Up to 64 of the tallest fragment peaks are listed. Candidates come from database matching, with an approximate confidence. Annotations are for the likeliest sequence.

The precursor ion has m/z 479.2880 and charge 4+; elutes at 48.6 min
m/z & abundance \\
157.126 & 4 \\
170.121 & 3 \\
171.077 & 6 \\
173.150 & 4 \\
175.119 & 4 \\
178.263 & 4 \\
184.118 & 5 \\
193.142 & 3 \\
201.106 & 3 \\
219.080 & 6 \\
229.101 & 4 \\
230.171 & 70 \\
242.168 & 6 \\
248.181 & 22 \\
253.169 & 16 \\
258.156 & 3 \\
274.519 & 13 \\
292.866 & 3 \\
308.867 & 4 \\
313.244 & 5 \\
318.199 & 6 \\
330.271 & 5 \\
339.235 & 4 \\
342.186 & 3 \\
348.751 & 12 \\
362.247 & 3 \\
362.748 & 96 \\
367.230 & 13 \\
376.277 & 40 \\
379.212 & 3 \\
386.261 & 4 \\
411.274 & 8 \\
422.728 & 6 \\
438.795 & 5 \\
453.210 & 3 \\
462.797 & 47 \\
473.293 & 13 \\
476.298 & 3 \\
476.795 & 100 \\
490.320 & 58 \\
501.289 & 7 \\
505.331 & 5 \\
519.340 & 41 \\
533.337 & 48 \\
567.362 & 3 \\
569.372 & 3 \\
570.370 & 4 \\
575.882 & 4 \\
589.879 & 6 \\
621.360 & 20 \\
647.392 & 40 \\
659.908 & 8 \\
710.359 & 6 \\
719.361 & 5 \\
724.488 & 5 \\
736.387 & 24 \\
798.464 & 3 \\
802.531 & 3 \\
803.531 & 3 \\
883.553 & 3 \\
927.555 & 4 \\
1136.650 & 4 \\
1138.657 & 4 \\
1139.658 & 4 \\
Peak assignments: 376.277 y1+ +K(tmt) | 490.320 y2+ +N | 621.360 y3+ +M | 736.387 y4+ +D | 367.230 b1+ +(tmt)-H | 184.118 b1++ | 724.488 b2+ +K(tmt) | 362.748 b2++ | 242.168 b2+++ | 411.274 b3++ +P | 274.519 b3+++ | 476.795 b4++ +M | 318.199 b4+++ | 533.337 b5++ +L | 589.879 b6++ +I | 647.392 b7++ +D | 473.293 y2-NH3+ | 719.361 y4-NH3+ | 803.531 b3-H2O+ | 339.235 a1+ | 201.106 internal PM-CO | 229.101 internal PM | 342.186 internal PML | 230.171 intact tag
Sequence: (tmt)-HK(tmt)PMLIDMNK(tmt)
P(correct): 99%
Calculated monoisotopic mass: 1913.1199 Da
Cleavages seen: 9 of 9
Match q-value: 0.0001
Order taken from the database: none

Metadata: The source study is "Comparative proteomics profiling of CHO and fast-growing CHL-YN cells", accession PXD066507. The specimen is from Cricetulus griseus. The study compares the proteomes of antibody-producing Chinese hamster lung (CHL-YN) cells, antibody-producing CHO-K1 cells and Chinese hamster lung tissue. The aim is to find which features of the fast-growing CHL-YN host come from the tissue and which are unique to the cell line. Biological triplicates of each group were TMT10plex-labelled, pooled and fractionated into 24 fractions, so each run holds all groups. Conditions of this sample: tmt channels: CHO-K1-IgG cells, CHL-YN-IgG cells, lung tissue (triplicates); fraction: 24. The peptides result from digestion with trypsin. Spectra were recorded on Orbitrap Fusion Lumos using HCD fragmentation.